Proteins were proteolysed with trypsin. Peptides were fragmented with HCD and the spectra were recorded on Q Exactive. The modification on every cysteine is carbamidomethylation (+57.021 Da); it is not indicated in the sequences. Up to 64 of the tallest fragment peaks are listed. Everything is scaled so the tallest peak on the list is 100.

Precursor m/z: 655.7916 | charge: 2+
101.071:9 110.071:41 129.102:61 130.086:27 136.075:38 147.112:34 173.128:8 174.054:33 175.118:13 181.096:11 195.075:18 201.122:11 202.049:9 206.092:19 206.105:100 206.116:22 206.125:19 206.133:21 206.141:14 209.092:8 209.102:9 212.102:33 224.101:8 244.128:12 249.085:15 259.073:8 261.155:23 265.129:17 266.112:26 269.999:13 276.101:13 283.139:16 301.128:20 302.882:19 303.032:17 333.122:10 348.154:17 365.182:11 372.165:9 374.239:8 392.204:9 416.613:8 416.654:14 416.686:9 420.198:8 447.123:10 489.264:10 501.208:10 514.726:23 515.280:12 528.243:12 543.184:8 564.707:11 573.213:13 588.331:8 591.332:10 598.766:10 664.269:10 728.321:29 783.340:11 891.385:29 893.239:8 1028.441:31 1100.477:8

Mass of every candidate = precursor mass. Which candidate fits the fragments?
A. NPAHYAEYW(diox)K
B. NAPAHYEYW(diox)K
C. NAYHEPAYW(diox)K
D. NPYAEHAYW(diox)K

A, namely NPAHYAEYW(diox)K.

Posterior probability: 0.90
Fragment matches: 110.071 imm. H | 129.102 y1-H2O | 130.086 y1-NH3 | 136.075 imm. Y | 147.112 y1 | 195.075 b2-NH3 | 212.102 b2 | 265.129 b3-H2O | 266.112 b3-NH3 | 283.139 b3 | 348.154 y2-NH3 | 365.182 y2 | 372.165 internal AHY | 392.204 a4 | 420.198 b4 | 501.208 internal HYAE | 514.726 y7(2+) | 528.243 y3 | 598.766 y9(2+) | 728.321 y5 | 783.340 b7 | 891.385 y6 | 1028.441 y7